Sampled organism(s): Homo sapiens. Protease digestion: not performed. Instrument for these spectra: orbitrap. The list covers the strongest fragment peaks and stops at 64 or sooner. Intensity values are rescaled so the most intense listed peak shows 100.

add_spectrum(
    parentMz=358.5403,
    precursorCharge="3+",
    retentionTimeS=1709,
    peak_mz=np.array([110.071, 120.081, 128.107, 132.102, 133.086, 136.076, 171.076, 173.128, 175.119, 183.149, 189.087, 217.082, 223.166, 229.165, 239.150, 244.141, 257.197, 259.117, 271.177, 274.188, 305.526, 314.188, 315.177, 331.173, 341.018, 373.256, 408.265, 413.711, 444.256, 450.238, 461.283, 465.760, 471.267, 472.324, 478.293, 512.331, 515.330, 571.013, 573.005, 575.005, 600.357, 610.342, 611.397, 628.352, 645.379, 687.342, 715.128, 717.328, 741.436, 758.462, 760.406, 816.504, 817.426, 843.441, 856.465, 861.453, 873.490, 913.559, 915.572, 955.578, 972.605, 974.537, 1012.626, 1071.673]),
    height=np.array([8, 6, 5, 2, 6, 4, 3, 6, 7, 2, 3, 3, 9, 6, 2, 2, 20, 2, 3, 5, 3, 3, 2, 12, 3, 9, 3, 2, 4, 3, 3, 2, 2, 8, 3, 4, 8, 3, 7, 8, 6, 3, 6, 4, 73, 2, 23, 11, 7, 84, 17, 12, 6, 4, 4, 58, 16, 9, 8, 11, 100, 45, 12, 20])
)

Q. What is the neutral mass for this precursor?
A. It comes to 1072.599 Da, via (m/z − 1.00728) × 3.

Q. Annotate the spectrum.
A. 132.102 = y1 +L | 515.330 = y4 +QVR | 758.462 = y6 +SR | 873.490 = y7 +D | 974.537 = y8 +T | 687.342 = b6 | 271.177 = y2-NH3 | 741.436 = y6-NH3 | 856.465 = y7-NH3 | 173.128 = a2 | 471.267 = internal SRQV

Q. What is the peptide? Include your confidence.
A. VTDSRQVRL
ID confidence: near certain
Next best: -
Likely co-fragmented peptide: RSSIRVVRV (3+), giving 244.141 = b2 | 274.188 = y2 | 331.173 = b3 | 373.256 = y3 | 444.256 = b4 | 472.324 = y4 | 600.357 = b5 | 915.572 = y8